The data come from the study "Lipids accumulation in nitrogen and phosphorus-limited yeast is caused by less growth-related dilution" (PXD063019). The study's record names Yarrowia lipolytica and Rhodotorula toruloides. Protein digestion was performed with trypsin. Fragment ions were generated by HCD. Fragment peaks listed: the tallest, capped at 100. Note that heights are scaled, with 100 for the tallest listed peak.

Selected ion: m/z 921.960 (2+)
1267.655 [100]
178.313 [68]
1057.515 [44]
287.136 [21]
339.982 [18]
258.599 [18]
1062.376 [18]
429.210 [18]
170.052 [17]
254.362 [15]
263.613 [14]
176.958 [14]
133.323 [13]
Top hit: SAQAAFPIPAGMTAEQPR
Est. probability: 60%
Measured neutral mass: 1841.905 Da
Matched peaks: 1057.515 -> y10, 1267.655 -> y12, 287.136 -> b3, 429.210 -> b5